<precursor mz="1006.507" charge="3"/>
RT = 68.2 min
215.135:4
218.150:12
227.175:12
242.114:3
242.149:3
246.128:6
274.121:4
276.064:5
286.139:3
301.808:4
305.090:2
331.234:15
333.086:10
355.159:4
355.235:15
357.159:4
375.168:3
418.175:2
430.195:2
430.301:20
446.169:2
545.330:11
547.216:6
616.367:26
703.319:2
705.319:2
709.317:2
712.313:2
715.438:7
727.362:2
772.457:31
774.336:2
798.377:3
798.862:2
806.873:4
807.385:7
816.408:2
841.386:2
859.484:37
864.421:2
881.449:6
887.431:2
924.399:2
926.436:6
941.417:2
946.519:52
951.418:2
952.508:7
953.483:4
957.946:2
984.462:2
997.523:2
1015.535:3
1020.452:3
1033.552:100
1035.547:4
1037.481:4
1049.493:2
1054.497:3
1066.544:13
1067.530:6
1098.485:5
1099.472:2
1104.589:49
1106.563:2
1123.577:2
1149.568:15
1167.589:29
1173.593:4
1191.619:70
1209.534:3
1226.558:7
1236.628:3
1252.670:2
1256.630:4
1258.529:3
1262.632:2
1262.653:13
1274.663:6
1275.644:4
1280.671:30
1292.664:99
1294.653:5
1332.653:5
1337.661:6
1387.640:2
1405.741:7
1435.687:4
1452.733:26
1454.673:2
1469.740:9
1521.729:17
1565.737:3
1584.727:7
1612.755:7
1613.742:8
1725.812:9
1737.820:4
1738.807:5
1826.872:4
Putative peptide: LLQFNQHANTLGDC(cam)ITSASSSGVADVLAK (high, 99%)
Modifications: carbamidomethylation on C14 | Chemical formula: C128H209N37O45S | Monoisotopic mass: 3016.4924 Da | Protein: Uncharacterized protein (SMACR_00557, A0A8S9A5M3) | Residues: 90-118 | Species: Sordaria macrospora | Neutral mass: 3016.499 Da | Stretches of unproven order: F4-H7, G12-D13, A28-K29
Peak labels: {"y11": 1033.552, "y14": 1292.664, "y13": 1191.619, "y10": 946.519, "y12": 1104.589, "y9": 859.484, "y8": 772.457, "b11": 1280.671, "b10": 1167.589, "y6": 616.367, "b13": 1452.733, "y4": 430.301, "b10-H2O": 1149.568, "y3": 331.234, "b3": 355.235, "b11-H2O": 1262.653, "b9": 1066.544, "b2": 227.175, "y2": 218.150, "y5": 545.330, "int. GDC(cam)": 333.086, "b15": 1725.812, "y15": 1405.741, "y7": 715.438, "b8": 952.508, "b14": 1612.755, "int. C(cam)I-CO": 246.128, "y14-H2O": 1274.663, "b7": 881.449, "int. DC(cam)": 276.064, "y14-NH3": 1275.644, "b13-NH3": 1435.687, "y13-H2O": 1173.593, "int. C(cam)IT-H2O": 357.159, "int. C(cam)I": 274.121, "b14²⁺": 806.873, "y18": 1737.820, "b16": 1826.872, "int. LQ": 242.149, "y11-H2O": 1015.535, "int. LGD": 286.139, "b14-NH3²⁺": 798.377, "int. C(cam)IT": 375.168, "b18-NH3²⁺": 984.462, "int. LGDC(cam)": 446.169, "y27-NH3²⁺": 1387.640}

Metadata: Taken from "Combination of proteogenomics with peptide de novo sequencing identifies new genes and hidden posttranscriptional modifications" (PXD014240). The sample was sourced from Sordaria macrospora. Sample details: strain: R19027 (wild type); genotype: wild type; genome: PRJNA391581; material: mycelium; time: 7 days; medium: BMM liquid medium; method: trypsin digestion, pH 8. The sample was digested using trypsin.